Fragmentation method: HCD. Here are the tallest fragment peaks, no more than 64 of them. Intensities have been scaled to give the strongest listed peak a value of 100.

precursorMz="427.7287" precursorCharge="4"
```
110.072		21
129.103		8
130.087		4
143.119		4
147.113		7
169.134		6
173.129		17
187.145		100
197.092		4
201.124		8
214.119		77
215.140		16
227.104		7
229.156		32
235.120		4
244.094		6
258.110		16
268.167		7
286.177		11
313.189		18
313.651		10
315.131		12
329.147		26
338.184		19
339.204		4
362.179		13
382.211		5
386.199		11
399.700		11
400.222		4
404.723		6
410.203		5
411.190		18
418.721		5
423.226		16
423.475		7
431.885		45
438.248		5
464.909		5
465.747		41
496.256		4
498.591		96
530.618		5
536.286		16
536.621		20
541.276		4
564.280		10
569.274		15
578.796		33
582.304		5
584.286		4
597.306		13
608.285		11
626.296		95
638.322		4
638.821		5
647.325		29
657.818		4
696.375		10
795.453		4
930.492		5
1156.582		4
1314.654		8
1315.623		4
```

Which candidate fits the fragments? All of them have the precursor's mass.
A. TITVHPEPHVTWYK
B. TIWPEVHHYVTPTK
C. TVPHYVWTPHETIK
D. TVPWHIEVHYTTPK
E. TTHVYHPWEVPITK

Best fit: A

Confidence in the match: almost certain
Ions assigned: 110.072 = imm. H | 129.103 = y1-18 | 130.087 = y1-17 | 147.113 = y1 | 173.129 = int(TV-28) | 187.145 = a2 | 201.124 = int(TV) | 215.140 = b2 | 227.104 = int(PE) | 235.120 = int(HP) | 338.184 = b9^3 | 386.199 = y9^3 | 423.226 = p-18^4 | 423.475 = p-17^4 | 431.885 = y10^3 | 464.909 = y11^3 | 465.747 = y7^2 | 496.256 = y3 | 498.591 = y12^3 | 536.286 = y13^3 | 536.621 = y13^3 iso1 | 578.796 = y9^2 | 597.306 = y4 | 638.322 = y10-18^2 | 638.821 = y10-18^2 iso1 | 647.325 = y10^2 | 696.375 = y5 | 930.492 = y7 | 1156.582 = y9